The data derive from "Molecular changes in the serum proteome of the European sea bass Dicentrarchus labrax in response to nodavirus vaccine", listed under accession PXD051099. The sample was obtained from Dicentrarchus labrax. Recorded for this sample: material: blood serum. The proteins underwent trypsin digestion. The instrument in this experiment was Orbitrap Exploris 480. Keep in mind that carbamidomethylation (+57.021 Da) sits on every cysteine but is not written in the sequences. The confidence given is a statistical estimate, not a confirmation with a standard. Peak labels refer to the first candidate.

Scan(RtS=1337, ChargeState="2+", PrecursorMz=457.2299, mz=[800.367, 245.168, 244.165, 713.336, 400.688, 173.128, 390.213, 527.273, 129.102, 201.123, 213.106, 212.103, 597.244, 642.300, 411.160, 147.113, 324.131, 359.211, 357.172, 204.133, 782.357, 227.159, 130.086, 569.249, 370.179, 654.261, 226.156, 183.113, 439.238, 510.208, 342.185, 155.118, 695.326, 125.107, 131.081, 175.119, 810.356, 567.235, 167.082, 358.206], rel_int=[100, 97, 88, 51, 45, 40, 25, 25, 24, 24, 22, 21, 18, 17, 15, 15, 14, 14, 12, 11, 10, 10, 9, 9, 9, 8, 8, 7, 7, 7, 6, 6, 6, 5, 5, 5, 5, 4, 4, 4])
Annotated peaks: 147.11 (y1), 204.13 (y2), 390.21 (y3), 527.27 (y4), 642.30 (y5), 713.34 (y6), 357.17 (y6²⁺), 800.37 (y7), 400.69 (y7²⁺), 201.12 (b2), 129.10 (y1-H2O), 130.09 (y1-NH3), 695.33 (y6-H2O), 782.36 (y7-H2O), 183.11 (b2-H2O), 173.13 (a2), 244.17 (a3), 324.13 (internal ADH), 411.16 (internal SADH), 510.21 (internal ADHW)
Best match: LSADHWGK
Probability: 99%
Competing matches: none found
Modified residues: none
Monoisotopic mass: 912.4454 Da
Precursor mass error: -0.1 ppm
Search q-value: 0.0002
From protein: Ig-like domain-containing protein (A0A8P4FZV7)
Residues: 81-88